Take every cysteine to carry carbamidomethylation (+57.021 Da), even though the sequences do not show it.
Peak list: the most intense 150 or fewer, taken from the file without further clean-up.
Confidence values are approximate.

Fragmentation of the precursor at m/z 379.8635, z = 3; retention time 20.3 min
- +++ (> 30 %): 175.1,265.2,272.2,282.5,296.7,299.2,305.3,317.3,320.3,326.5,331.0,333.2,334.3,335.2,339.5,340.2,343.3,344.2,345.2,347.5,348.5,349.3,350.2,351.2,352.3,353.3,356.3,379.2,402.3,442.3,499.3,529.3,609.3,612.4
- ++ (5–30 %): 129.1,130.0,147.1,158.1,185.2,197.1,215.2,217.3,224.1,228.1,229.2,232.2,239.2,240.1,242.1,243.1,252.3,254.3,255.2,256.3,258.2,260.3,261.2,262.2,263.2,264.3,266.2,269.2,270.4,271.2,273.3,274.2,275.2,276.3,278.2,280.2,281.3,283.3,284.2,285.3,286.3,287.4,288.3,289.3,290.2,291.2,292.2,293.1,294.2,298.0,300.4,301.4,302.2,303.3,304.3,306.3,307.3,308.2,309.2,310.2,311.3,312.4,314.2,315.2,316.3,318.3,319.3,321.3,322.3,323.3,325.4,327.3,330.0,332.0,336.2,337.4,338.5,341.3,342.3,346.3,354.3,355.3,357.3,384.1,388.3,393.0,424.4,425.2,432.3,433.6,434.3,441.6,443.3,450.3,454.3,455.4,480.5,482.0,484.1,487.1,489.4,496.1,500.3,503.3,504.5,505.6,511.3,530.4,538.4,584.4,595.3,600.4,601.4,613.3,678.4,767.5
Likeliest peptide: AAHGSNASAVPR
ID confidence: confident
Next best: none in contention
Precursor mass error: +0.0 ppm
Share of listed intensity explained: 11%
Bond coverage: 6 of 11
From protein: Uncharacterized protein (TCDM_04906, V5BF96)
Organism: Trypanosoma cruzi
Labelled peaks: y4 (442.3), y2 (272.2), y5 (529.3), y1 (175.1), b7 (609.3), b7^2 (305.3), y4 M+1 (443.3), b3 (280.2), y6 (600.4), y5 M+1 (530.4)

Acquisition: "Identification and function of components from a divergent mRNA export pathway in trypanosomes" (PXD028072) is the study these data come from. Organism of origin: Trypanosoma cruzi Dm28c. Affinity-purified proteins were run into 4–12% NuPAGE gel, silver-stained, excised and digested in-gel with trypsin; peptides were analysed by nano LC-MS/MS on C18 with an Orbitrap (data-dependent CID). Protease: trypsin. Spectra were acquired on LTQ Orbitrap XL ETD. Low-resolution MS/MS; allow 0.5 m/z on fragment masses.